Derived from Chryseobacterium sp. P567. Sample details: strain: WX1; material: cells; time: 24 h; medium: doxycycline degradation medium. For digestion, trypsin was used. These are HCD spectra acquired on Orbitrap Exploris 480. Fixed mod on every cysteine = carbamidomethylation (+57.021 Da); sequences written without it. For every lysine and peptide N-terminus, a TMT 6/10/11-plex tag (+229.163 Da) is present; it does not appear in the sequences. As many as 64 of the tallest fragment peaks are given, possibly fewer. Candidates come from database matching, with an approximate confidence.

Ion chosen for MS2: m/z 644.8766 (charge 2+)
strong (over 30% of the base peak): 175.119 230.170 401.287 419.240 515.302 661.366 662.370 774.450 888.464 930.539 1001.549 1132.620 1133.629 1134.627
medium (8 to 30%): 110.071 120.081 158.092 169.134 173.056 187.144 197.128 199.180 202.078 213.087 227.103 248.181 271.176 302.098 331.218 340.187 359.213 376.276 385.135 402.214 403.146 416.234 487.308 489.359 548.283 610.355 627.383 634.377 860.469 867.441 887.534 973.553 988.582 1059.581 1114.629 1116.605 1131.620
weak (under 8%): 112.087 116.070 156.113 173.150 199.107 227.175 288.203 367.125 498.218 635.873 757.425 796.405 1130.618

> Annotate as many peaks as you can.
y1	175.12
y2	288.20
y3	401.29
y5	627.38
y6	774.45
y8	930.54
b1	359.21
b2	416.23
b3	515.30
b4	662.37
b6	888.46
b7	1001.55
b8	1114.63
y1-NH3	158.09
y2-NH3	271.18
y5-NH3	610.36
y6-NH3	757.43
a1	331.22
a3	487.31
a4	634.38
a6	860.47
a7	973.55
prec-H2O^2	635.87
int(PE-CO)	199.11
int(II-CO)	199.18
int(PE)	227.10
int(II)	227.18
int(PEI)	340.19
immonium R-NH3	112.09
immonium F	120.08
intact tag	230.17

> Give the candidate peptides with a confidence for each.
EGVFPEIIR (0.99)

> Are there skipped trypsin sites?
No site was missed.